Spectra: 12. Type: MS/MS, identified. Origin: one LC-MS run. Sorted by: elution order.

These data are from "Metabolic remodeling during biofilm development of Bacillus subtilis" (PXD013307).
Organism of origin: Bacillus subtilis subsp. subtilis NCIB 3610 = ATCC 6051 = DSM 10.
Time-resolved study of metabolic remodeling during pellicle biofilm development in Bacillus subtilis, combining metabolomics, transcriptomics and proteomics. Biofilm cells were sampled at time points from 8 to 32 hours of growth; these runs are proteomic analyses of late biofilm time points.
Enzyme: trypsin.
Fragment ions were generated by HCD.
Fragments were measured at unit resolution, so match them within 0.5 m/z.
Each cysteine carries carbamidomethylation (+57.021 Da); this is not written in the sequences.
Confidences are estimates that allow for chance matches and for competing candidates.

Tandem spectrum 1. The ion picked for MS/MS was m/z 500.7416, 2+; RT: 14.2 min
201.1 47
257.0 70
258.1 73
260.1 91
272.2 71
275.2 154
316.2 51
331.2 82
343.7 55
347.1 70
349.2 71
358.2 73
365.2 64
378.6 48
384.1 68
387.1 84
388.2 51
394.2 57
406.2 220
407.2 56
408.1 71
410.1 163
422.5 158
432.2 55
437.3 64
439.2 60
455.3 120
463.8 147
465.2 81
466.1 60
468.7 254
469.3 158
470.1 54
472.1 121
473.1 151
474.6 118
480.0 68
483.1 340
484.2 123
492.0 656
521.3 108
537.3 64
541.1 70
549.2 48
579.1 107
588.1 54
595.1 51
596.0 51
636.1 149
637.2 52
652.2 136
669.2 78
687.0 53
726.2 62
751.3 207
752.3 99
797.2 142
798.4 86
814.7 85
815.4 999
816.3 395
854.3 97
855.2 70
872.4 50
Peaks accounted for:
257.0	y2-H2O
258.1	y2-NH3
275.2	y2
331.2	b3-H2O
349.2	b3
472.1	y7++
492.0	prec-H2O++
537.3	y4
579.1	b5
652.2	y5
726.2	b6
797.2	y6-H2O
798.4	y6-H2O M+1
815.4	y6
816.3	y6 M+1
854.3	b7
Likeliest peptide: GKYDDM[Oxidation]KK
ID confidence: 0.99
Precursor error: -0.9 ppm | Bond coverage: 7 of 7

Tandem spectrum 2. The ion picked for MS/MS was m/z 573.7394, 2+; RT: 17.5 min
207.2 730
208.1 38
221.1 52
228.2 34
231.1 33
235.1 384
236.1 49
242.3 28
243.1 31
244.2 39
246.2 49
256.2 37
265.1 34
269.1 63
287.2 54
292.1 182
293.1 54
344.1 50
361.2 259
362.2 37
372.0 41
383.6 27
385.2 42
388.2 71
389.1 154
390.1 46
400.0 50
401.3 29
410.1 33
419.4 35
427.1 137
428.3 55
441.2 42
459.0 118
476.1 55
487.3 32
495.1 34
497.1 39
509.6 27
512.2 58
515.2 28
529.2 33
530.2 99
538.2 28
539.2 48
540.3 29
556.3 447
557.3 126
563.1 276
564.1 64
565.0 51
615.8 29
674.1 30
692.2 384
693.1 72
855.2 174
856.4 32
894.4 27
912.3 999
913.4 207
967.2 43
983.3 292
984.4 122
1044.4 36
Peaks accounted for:
207.2	a2
235.1	b2
292.1	b3
344.1	y3-NH3
361.2	y3
362.2	y3 M+1
427.1	a4
476.1	y4
563.1	y5
564.1	y5 M+1
674.1	y6-H2O
692.2	y6
693.1	y6 M+1
855.2	y7
856.4	y7 M+1
912.3	y8
913.4	y8 M+1
983.3	y9
984.4	y9 M+1
Likeliest peptide: YAGYESDGER
ID confidence: 0.99
Precursor error: +1.5 ppm | Bond coverage: 7 of 9

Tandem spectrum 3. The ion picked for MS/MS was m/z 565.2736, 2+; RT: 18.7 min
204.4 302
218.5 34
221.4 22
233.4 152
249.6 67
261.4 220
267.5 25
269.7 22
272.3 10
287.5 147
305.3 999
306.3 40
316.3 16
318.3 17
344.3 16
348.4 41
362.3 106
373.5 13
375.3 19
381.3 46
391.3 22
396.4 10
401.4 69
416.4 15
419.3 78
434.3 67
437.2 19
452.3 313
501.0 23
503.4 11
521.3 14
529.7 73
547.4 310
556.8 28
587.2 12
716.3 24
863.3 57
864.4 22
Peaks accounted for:
716.3	y6
863.3	y7
864.4	y7 M+1
Likeliest peptide: EHFENQGIR
ID confidence: 0.90
Precursor error: +1.3 ppm | Bond coverage: 2 of 8

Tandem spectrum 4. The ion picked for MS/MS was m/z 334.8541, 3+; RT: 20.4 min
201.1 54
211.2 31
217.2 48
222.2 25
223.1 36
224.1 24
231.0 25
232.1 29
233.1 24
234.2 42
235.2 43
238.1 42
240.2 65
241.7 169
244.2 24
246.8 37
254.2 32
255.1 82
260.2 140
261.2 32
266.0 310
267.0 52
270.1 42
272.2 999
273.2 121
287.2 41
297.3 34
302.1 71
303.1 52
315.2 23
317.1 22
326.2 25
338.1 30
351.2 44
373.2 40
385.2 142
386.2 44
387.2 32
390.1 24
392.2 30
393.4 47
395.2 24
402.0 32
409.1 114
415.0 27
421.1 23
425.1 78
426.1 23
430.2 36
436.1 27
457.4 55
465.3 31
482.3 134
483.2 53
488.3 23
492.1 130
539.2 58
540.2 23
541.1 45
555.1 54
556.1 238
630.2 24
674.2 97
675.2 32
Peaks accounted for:
201.1	b2
260.2	y2
373.2	y3
488.3	y4
630.2	b6
674.2	y6
675.2	y6 M+1
Likeliest peptide: AEKGEDILK
ID confidence: 0.90
Precursor error: +1.1 ppm | Bond coverage: 5 of 8

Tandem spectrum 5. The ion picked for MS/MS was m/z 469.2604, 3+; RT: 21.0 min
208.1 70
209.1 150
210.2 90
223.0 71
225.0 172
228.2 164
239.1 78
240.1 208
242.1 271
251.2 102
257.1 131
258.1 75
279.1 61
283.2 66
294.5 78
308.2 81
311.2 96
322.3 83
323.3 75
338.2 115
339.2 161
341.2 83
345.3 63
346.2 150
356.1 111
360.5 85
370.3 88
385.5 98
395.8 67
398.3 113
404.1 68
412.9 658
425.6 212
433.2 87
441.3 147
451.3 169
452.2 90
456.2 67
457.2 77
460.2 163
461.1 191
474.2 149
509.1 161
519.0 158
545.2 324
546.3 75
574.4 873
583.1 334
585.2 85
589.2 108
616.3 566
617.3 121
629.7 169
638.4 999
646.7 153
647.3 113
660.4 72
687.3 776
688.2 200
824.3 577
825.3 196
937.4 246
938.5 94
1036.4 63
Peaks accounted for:
225.0	b2-NH3
242.1	b2
346.2	y3
360.5	b6++
395.8	b7++
412.9	y8++
441.3	a4
456.2	y4-H2O
457.2	y4-NH3
474.2	y4
519.0	y10++
545.2	y5
546.3	y5 M+1
583.1	y11++
616.3	y6 or b12++
646.7	y12++
687.3	y7
688.2	y7 M+1
824.3	y8
825.3	y8 M+1
937.4	y9
938.5	y9 M+1
1036.4	y10
Likeliest peptide: IQQVIHAAAQNGR
ID confidence: 0.99
Precursor error: +0.6 ppm | Bond coverage: 10 of 12

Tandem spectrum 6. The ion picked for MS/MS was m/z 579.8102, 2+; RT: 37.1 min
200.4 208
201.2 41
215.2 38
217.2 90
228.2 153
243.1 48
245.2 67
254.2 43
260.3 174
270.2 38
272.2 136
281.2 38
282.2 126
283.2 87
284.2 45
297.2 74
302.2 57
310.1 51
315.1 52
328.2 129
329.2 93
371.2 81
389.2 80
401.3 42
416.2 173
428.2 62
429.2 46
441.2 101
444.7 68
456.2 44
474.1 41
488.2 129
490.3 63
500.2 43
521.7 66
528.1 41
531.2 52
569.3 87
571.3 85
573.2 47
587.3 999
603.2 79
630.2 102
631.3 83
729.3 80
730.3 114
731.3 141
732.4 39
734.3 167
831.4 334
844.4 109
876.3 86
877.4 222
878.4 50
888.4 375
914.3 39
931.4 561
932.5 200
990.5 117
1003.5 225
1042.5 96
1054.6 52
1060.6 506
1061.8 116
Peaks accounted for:
228.2	b2
297.2	b3-H2O
302.2	y5++
315.1	b3
428.2	b4
488.2	y4
603.2	y5
731.3	y6
732.4	y6 M+1
844.4	y7
914.3	y8-NH3
931.4	y8
932.5	y8 M+1
Likeliest peptide: NISLQDAIER
ID confidence: 0.99
Precursor error: +1.5 ppm | Bond coverage: 5 of 9

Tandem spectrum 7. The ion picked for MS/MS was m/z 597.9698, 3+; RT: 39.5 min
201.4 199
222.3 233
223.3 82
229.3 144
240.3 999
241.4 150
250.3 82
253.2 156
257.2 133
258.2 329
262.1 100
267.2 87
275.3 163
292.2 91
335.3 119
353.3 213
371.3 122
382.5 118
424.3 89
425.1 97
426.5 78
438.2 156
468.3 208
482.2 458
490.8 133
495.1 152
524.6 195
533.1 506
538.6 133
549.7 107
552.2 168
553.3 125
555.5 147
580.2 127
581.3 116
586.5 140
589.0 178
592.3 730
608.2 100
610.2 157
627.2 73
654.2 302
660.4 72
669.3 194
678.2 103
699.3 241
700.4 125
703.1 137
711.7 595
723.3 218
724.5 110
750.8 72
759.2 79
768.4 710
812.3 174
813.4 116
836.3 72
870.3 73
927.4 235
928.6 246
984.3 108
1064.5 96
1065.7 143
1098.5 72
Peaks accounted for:
258.2	b2
371.3	b3
424.3	b7-H2O++
438.2	y3
482.2	b8-H2O++ or b8-NH3++
490.8	b8++
533.1	y8++
552.2	y4
592.3	prec-H2O+++
654.2	y10++
699.3	y5
711.7	y11++
768.4	y12++
812.3	y6
813.4	y6 M+1
927.4	y7
1064.5	y8
Likeliest peptide: EKIDIEHDLFNYQK
ID confidence: 0.99
Precursor error: +2.0 ppm | Bond coverage: 9 of 13

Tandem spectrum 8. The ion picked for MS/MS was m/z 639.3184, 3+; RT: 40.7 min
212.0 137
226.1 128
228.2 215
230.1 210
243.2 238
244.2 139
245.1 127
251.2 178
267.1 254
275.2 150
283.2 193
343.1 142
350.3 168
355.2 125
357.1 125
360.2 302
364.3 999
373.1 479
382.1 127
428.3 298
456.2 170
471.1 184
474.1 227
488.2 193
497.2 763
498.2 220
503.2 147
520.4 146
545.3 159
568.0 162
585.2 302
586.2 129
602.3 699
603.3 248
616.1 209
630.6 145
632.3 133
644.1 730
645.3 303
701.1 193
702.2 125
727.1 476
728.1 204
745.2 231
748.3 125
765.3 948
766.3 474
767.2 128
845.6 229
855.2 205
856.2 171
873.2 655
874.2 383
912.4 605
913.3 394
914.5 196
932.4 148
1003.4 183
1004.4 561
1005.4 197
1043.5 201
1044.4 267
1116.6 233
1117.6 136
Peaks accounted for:
228.2	b2
275.2	y2
343.1	b3
373.1	y9+++
503.2	y4
632.3	y5
701.1	b6
765.3	b13++
932.4	y7
1003.4	y8
1116.6	y9
1117.6	y9 M+1
Likeliest peptide: VQDENDVLANWEDIKK
ID confidence: 0.90
Precursor error: +0.5 ppm | Bond coverage: 10 of 15

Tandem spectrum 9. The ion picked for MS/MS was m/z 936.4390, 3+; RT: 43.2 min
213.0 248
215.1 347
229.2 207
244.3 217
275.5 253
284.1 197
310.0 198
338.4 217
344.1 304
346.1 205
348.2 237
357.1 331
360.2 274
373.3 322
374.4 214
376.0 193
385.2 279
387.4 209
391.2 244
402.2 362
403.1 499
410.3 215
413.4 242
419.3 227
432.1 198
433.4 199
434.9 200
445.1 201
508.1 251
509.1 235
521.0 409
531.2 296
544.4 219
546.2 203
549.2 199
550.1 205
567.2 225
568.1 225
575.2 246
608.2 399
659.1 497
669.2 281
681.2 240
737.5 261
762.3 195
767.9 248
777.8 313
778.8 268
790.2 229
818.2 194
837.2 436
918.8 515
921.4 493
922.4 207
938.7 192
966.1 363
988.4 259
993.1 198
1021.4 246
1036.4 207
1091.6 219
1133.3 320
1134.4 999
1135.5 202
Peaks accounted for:
445.1	y3-NH3
567.2	y10++
608.2	b6-H2O or y4-NH3
790.2	y21+++
921.4	y8
922.4	y8 M+1
988.4	b9
1021.4	b19++
1036.4	y9
1091.6	y19++
1133.3	y10
Likeliest peptide: IPDNEGHQPIDEEISPDGPAAYWTR
ID confidence: 0.90
Precursor error: +4.2 ppm | Bond coverage: 7 of 24

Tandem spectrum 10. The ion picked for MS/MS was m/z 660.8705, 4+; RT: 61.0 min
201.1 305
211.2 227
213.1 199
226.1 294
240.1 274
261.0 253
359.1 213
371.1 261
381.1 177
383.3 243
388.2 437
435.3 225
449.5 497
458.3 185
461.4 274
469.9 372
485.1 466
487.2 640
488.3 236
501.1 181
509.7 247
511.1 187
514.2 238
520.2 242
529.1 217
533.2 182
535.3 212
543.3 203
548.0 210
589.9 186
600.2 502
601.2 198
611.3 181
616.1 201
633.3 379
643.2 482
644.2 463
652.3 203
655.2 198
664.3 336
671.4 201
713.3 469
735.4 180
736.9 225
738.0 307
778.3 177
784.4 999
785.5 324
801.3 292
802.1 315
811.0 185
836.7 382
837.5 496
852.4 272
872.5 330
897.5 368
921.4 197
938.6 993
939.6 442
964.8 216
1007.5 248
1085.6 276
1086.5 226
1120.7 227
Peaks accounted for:
371.1	y3-NH3
388.2	y3
449.5	b9++
469.9	y8++
485.1	b10++
487.2	y4
488.3	y4 M+1
520.2	b11++
543.3	y9++
600.2	y5
601.2	y5 M+1
655.2	b7
671.4	y11++
713.3	y6
736.9	y12++
778.3	b15++
784.4	b8
785.5	b8 M+1
801.3	y13++
836.7	y14++
852.4	b16++
872.5	y15++
897.5	b9
938.6	y8
939.6	y8 M+1
964.8	b18++
1085.6	y9
1086.5	y9 M+1
Likeliest peptide: ATGKPLSELAAEMQKFPQLLVNVR
ID confidence: 0.99
Precursor error: +2.3 ppm | Bond coverage: 13 of 23

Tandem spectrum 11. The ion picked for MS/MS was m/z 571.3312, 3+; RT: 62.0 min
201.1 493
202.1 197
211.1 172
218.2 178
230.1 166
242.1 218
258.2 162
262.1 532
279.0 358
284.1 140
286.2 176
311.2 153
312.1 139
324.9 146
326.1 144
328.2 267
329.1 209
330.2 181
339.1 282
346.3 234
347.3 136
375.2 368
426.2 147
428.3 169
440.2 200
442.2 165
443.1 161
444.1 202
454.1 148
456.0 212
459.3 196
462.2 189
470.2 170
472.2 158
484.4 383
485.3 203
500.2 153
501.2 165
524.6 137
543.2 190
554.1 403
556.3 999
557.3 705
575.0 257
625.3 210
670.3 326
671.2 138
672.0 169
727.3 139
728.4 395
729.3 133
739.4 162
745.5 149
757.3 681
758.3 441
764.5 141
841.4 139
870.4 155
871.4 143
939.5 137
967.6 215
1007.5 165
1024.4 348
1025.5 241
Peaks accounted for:
201.1	b2
218.2	y2
328.2	y3-H2O
346.3	y3
442.2	y4-NH3
444.1	b4-H2O
459.3	y4
462.2	b4
484.4	y9++
556.3	y5
575.0	b5
670.3	y6
671.2	y6 M+1
727.3	b7-H2O
728.4	b7-NH3
729.3	b7-NH3 M+1
745.5	b7
757.3	y7
870.4	y8
967.6	y9
1024.4	y10
1025.5	y10 M+1
Likeliest peptide: TVFNLLGPLSNPLQAK
ID confidence: 0.99
Precursor error: +2.9 ppm | Bond coverage: 12 of 15

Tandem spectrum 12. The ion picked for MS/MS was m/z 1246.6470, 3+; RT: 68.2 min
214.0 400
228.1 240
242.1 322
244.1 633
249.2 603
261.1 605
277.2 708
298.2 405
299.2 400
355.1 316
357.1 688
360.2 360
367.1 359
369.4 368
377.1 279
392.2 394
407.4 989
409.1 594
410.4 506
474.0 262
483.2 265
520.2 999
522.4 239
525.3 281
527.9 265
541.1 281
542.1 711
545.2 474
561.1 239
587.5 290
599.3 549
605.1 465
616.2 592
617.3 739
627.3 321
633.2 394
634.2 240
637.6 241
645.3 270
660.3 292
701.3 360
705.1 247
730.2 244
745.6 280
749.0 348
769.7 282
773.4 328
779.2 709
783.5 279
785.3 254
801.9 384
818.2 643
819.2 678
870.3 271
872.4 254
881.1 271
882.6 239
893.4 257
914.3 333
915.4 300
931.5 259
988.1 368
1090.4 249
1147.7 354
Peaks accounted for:
249.2	a2
261.1	y2
277.2	b2
360.2	y3
392.2	b3
520.2	b4
545.2	y5
616.2	y6
633.2	b5
730.2	b6-NH3
779.2	y7
818.2	b7
882.6	y15++
931.5	b8
988.1	b19++
Likeliest peptide: IYDQLNAIAPTVFAESLAGNWKDNLTLYANAVNK
ID confidence: 0.90
Precursor error: +2.4 ppm | Bond coverage: 12 of 33